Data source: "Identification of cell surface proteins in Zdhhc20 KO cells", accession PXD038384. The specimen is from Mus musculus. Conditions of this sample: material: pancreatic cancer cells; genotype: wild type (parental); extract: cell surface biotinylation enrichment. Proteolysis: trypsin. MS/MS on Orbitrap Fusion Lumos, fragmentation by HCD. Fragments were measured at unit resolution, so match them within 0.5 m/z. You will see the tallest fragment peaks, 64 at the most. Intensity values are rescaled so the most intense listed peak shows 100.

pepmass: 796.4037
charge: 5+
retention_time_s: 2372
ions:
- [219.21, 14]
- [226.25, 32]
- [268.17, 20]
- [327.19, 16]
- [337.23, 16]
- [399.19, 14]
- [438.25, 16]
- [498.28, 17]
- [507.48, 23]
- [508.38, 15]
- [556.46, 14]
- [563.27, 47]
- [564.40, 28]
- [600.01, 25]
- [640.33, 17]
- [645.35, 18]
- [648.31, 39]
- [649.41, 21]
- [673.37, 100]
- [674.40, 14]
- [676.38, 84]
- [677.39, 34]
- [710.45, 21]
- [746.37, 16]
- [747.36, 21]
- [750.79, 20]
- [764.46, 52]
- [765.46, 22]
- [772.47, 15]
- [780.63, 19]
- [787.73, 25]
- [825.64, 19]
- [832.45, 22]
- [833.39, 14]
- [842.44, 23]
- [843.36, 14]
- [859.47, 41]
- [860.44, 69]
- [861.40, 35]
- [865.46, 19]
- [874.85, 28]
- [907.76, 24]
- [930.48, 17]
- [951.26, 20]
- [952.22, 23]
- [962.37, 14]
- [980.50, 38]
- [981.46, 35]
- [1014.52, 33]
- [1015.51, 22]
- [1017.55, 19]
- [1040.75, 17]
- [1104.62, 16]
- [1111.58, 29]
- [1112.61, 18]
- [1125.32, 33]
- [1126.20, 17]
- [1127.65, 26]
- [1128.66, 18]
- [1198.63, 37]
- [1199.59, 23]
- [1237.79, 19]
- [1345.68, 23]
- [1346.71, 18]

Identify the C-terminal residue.
It is lysine (K).

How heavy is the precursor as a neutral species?
From (m/z − 1.00728) × 5 we get 3976.982 Da.

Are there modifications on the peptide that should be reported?
No modification to report.

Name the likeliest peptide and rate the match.
YRDQIPSPGLMVFPKPQTALEYTFSMSEPQTYKK (confident)

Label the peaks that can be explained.
y3 (438.25); y6 (764.46); y8 (980.50); y9 (1111.58); y9 2+ (556.46); y10 (1198.63); y10 2+ (600.01); y11 (1345.68); y11 2+ (673.37); y19 2+ (1125.32); y21 2+ (1237.79); y21 3+ (825.64); y23 3+ (907.76); b4 (563.27); b5 (676.38); b7 (860.44); b9 (1014.52); b10 (1127.65); b15 2+ (865.46); b7-H2O (842.44); a7 (832.45); b5 isotope (677.39); y6 isotope (765.46); b7-H2O isotope (843.36); b7 isotope (861.40); b9 isotope (1015.51); y9 isotope (1112.61); b10 isotope (1128.66); y10 isotope (1199.59); y11 isotope (1346.71)

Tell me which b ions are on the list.
b4, b5, b7, b9, b10 and b15.

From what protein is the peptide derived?
Sodium/potassium-transporting ATPase subunit beta-3 (Atp1b3, P97370), residues 72 to 105.